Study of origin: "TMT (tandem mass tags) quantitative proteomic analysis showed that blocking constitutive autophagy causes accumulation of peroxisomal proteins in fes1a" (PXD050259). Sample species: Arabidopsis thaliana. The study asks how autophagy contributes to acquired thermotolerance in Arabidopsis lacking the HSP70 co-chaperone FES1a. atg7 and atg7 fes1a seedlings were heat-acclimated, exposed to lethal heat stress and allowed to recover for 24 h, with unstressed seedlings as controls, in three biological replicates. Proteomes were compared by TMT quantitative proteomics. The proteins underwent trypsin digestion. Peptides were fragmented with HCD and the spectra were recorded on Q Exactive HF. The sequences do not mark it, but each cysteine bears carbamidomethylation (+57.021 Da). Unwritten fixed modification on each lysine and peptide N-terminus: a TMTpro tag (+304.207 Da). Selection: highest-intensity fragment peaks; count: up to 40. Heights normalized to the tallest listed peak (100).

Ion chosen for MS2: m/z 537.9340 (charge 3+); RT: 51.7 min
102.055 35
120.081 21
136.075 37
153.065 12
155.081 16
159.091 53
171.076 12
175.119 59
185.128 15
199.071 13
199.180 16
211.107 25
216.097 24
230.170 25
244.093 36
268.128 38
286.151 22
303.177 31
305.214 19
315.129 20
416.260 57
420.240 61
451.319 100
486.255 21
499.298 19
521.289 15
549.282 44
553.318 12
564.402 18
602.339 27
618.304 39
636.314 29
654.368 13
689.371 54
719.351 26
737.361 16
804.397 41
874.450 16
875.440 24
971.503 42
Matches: {"DESTADSWIQR": "99%"}
Elemental formula: C62[13C]7H107N17[15N]2O25
Precursor mass error: -3.7 ppm
Backbone bonds with an ion: 10 of 10
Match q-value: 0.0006
Peak labels: 175.119: y1, 303.177: y2, 416.260: y3, 602.339: y4, 689.371: y5, 804.397: y6, 875.440: y7, 420.240: b1, 549.282: b2, 636.314: b3, 737.361: b4, 286.151: y2-NH3, 618.304: b3-H2O, 719.351: b4-H2O, 521.289: a2, 102.055: immonium E, 159.091: immonium W, 305.214: whole tag